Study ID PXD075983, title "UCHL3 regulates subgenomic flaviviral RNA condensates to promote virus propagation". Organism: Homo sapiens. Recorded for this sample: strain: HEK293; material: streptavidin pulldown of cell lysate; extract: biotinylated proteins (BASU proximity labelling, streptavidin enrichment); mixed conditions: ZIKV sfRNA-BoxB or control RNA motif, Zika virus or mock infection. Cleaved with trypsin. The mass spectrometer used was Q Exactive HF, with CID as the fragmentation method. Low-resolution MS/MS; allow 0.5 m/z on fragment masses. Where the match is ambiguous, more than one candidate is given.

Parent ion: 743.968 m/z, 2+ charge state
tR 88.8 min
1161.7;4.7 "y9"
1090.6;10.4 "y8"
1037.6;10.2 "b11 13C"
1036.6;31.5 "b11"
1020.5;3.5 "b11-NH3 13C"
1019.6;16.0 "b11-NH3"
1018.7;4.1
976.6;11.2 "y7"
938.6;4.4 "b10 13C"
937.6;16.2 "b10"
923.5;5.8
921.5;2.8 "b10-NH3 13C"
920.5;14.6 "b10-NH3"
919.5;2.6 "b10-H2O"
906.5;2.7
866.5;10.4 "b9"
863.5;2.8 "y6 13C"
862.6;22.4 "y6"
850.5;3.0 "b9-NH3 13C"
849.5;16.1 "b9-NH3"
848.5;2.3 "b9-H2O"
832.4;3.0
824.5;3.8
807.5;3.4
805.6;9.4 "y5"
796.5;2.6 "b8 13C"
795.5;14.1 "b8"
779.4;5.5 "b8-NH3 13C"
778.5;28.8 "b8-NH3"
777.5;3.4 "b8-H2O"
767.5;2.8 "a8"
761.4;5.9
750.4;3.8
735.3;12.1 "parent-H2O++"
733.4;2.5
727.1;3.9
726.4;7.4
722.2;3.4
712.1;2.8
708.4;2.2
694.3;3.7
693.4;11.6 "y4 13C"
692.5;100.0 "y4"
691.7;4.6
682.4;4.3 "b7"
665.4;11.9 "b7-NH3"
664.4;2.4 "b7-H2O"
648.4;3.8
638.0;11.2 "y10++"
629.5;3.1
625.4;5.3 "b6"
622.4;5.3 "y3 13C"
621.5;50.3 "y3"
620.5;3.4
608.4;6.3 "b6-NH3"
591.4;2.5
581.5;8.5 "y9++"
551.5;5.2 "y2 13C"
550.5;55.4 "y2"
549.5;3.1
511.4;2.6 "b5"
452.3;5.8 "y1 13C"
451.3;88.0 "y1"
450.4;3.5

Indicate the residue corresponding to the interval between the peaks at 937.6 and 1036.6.
It works out to 99.0, which fits valine (V) (residue mass 99.1).

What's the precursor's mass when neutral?
1485.921 Da = 2 × (m/z − 1.00728).

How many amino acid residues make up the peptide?
Length: 12 residues.

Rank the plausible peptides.
  VLIANNGIAAVK[TMTpro], 0.99

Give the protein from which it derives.
Acetyl-CoA carboxylase 1 (ACACA, Q13085), residues 121 to 132; number of other genes with the same peptide: 1.

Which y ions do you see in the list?
y1, y2, y3, y4, y5, y6, y7, y8, y9 and y10.

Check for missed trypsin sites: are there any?
None.